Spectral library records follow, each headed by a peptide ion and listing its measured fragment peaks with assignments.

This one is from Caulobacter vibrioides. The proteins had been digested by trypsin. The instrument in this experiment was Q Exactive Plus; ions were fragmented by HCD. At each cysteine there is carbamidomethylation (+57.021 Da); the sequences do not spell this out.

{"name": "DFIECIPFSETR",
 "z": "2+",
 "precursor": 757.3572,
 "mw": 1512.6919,
 "mz": [120.081, 129.102, 136.076, 175.119, 235.108, 263.103, 276.165, 376.189, 736.364, 849.437, 944.476, 1009.475, 1138.511],
 "intensity": [477, 109, 144, 116, 416, 648, 100, 91, 999, 113, 130, 463, 360],
 "ann": ["immonium F", "", "", "y1", "a2", "b2", "y2", "b3", "y6", "y7", "", "y8", "y9"]}
ID confidence: 0.99

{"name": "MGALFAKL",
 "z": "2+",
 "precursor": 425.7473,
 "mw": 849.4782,
 "mz": [61.012, 84.081, 86.097, 102.055, 103.040, 104.053, 104.107, 129.102, 161.074, 189.070, 200.140, 209.932, 242.150, 260.106, 260.197, 331.236, 350.051, 408.122, 591.390],
 "intensity": [105, 69, 221, 52, 64, 999, 51, 485, 63, 273, 207, 53, 97, 219, 200, 55, 98, 78, 81],
 "ann": ["", "immonium K-NH3", "immonium L/I", "", "", "immonium M", "", "", "a2", "b2", "internal-AK", "", "internal-GAL", "b3", "y2", "y3", "", "", "y5"]}
ID confidence: 0.98